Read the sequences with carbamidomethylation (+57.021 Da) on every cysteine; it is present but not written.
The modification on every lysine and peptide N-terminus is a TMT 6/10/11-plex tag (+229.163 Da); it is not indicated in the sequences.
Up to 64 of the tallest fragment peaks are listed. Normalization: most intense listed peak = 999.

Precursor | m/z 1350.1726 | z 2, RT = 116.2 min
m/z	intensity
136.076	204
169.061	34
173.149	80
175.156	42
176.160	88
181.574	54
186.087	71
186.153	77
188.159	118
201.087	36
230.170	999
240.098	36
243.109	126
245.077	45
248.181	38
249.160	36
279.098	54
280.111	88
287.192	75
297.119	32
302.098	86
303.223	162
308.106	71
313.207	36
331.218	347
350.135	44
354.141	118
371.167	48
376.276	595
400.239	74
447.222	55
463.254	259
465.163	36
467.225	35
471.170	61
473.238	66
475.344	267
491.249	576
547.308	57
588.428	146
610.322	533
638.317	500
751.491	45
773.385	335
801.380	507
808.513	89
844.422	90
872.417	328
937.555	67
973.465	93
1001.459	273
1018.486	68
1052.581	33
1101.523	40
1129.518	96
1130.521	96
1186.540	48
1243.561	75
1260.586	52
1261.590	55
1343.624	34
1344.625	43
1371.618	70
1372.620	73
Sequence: TCFYAEQGGQIYDEGYLVK, very strong, 99%
Modifications: only the fixed ones; Elemental formula: C117[13C]8H185N25[15N]2O37S; Theoretical neutral mass: 2698.3354 Da; Precursor error: -1.8 ppm; Bond coverage: 17 of 18; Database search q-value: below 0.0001; Organism: Mus musculus; Measured neutral mass: 2698.331 Da; Order not shown by the fragments: I11-Y12
Ions assigned:
* 136.076 = imm. Y
* 186.087 = internal-QG
* 201.087 = internal-AE
* 230.170 = intact tag
* 243.109 = internal-QGG
* 245.077 = internal-DE
* 279.098 = internal-YD
* 280.111 = internal-CF-CO
* 302.098 = internal-DEG
* 303.223 = a1
* 308.106 = internal-CF
* 331.218 = b1
* 350.135 = internal-EGY
* 371.167 = internal-QGGQ
* 376.276 = y1
* 463.254 = a2
* 465.163 = internal-YDEG
* 471.170 = internal-CFY
* 473.238 = b2-H2O
* 475.344 = y2
* 491.249 = b2
* 588.428 = y3
* 610.322 = a3
* 638.317 = b3
* 751.491 = y4
* 773.385 = a4
* 801.380 = b4
* 808.513 = y5
* 844.422 = a5
* 872.417 = b5
* 937.555 = y6
* 973.465 = a6
* 1001.459 = b6
* 1052.581 = y7
* 1101.523 = a7
* 1129.518 = b7
* 1130.521 = b7 isotope
* 1186.540 = b8
* 1243.561 = b9
* 1343.624 = a10
* 1344.625 = a10 isotope
* 1371.618 = b10
* 1372.620 = b10 isotope

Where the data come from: Sample origin: Mus musculus. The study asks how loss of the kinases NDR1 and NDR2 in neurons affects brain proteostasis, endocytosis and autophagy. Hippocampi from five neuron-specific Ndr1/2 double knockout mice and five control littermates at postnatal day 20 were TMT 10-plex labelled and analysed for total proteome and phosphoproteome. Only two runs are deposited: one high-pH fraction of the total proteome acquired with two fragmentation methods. Sample details: strain: C57BL/6J background; material: hippocampus; time: postnatal day 20; extract: total proteome (phospho-enrichment flow-through), high-pH reversed-phase fraction; tmt mix: 5 control and 5 Ndr1/2 double knockout hippocampi; fraction: high-pH fraction 4. Digested with trypsin. Setup: Orbitrap Eclipse, HCD.